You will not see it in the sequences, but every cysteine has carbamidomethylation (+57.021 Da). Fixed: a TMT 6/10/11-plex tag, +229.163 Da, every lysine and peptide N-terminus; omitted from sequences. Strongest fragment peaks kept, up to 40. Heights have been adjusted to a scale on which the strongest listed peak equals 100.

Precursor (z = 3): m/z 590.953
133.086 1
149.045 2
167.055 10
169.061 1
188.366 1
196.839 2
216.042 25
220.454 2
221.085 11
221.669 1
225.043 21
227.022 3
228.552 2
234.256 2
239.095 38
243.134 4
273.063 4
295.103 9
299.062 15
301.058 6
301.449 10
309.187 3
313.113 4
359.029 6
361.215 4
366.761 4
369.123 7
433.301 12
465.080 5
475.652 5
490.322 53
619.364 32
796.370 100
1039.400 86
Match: MFCAGY[+79.9663]LEGGK
How sure: firm, 99%
Mods: phosphorylation on Y6
Source protein: Serine protease 1 (PRSS1, P00760)
Protein's organism: Bos taurus
Observed mass: 1769.837 Da
Residues the ladder does not order: F2-G5, G10-K11
Matched peaks: 216.042 immonium Y(ph), 243.134 internal-LE, 273.063 internal-GY[+79.9663]-CO, 301.058 internal-GY[+79.9663], 361.215 b1, 433.301 y2, 490.322 y3, 619.364 y4, 796.370 b5, 1039.400 b6

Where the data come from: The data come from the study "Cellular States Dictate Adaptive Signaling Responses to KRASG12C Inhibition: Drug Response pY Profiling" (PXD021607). The biological material was derived from Homo sapiens. Conditions of this sample: material: KRAS G12C lung cancer cell lines; genotype: KRAS G12C; extract: phosphotyrosine peptide enrichment (anti-pY-1000 and IMAC). The digest was prepared with trypsin. Instrument for these spectra: Q Exactive.